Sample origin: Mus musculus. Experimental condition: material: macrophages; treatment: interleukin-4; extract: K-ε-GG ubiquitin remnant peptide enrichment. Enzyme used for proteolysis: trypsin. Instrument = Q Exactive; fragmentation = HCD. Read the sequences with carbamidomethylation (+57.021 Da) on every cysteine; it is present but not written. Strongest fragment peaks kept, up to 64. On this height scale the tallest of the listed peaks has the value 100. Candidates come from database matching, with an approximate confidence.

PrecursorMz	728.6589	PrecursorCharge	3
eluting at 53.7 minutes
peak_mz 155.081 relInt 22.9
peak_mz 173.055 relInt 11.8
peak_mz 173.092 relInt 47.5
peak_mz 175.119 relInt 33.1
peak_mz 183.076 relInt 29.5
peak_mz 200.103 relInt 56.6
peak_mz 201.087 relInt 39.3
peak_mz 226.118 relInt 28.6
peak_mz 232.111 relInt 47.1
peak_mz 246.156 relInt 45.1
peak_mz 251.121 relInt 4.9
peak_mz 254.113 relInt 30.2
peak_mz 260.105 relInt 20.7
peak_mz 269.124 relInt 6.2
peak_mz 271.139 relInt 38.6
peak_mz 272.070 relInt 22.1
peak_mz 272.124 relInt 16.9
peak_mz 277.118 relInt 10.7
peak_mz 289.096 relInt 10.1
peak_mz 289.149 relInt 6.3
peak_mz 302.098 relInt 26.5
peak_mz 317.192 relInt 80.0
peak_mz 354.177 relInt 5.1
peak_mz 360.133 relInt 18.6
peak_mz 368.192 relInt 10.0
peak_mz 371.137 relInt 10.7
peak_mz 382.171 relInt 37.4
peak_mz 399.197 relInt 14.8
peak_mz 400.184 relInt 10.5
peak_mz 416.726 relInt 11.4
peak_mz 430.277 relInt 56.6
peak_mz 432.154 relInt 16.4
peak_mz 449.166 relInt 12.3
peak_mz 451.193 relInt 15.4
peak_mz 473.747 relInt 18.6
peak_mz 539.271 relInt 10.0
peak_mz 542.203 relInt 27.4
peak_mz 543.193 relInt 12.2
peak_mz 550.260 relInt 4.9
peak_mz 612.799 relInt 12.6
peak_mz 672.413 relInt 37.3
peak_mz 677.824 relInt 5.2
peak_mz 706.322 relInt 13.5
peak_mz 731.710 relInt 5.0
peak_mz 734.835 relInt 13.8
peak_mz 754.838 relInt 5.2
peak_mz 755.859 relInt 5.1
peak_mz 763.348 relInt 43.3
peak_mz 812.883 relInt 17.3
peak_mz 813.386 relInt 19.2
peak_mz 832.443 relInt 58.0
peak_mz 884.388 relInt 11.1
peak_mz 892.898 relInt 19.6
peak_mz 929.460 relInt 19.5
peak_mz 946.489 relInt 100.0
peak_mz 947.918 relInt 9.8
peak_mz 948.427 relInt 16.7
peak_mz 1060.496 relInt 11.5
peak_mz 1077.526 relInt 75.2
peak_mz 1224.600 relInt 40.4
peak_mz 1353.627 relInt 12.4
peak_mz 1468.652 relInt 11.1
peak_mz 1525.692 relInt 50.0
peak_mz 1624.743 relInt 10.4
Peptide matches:
#1 EAAQCVGDEFMNCK(gg)LAAR (99%)
PTMs: a diglycine remnant of ubiquitin on K14
Formula: C88H142N28O31S3
Calculated mass: 2182.9558 Da
Error: -0.4 ppm
Backbone bonds with an ion: 16 of 17
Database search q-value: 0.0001
Protein match: Sorting nexin-8 (Snx8, Q8CFD4)
Position in protein: 183-200
Residues the ladder does not order: E1-A2
Interpreted peaks: 175.119 y1+, 246.156 y2+, 317.192 y3+, 430.277 y4+, 672.413 y5+, 832.443 y6+, 416.726 y6++, 946.489 y7+, 473.747 y7++, 1077.526 y8+, 539.271 y8++, 1224.600 y9+, 612.799 y9++, 1353.627 y10+, 1468.652 y11+, 734.835 y11++, 1525.692 y12+, 763.348 y12++, 1624.743 y13+, 812.883 y13++, 892.898 y14++, 201.087 b2+, 272.124 b3+, 400.184 b4+, 929.460 y7-NH3+, 1060.496 y8-NH3+, 754.838 y12-NH3++, 884.388 y14-NH3++, 947.918 y15-H2O++, 183.076 b2-H2O+, 254.113 b3-H2O+, 382.171 b4-H2O+, 542.203 b5-H2O+, 173.092 a2+, 173.055 GD internal, 200.103 AQ internal, 232.111 CV-CO internal, 260.105 CV internal, 271.139 AAQ internal, 277.118 EF internal, 289.096 QC internal, 302.098 GDE internal, 360.133 AQC internal, 432.154 CVGD internal, 449.166 GDEF internal, 813.386 y13++ isotope, 948.427 y15-H2O++ isotope